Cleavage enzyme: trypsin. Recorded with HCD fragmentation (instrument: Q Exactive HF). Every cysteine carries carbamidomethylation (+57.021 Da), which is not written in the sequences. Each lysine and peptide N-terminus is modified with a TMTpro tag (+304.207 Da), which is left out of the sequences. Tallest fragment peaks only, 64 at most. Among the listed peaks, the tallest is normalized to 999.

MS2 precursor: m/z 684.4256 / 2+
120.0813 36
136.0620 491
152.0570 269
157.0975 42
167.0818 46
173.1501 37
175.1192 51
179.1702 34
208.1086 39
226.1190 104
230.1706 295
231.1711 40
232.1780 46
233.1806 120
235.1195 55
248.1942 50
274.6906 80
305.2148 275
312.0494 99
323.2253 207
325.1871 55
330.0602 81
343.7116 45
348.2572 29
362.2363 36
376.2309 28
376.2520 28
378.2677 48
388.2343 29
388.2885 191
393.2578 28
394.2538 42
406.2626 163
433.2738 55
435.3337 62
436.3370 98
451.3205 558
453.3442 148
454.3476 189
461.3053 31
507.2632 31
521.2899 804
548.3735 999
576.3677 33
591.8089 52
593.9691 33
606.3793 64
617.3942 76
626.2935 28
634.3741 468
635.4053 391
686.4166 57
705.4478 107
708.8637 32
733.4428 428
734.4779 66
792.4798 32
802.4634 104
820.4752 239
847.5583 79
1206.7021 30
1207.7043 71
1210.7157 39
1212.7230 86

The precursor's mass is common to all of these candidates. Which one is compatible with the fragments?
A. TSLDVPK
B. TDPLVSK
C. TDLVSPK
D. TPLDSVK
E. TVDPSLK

Option C.

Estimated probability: 99%
Fragment assignments: 451.3205 y1 +K, 548.3735 y2 +P, 635.4053 y3 +S, 734.4779 y4 +V, 847.5583 y5 +L, 406.2626 b1 +T, 521.2899 b2 +D, 634.3741 b3 +L, 733.4428 b4 +V, 820.4752 b5 +S, 617.3942 y3-H2O, 802.4634 b5-H2O, 378.2677 a1, 606.3793 a3, 705.4478 a4, 792.4798 a5, 305.2148 intact tag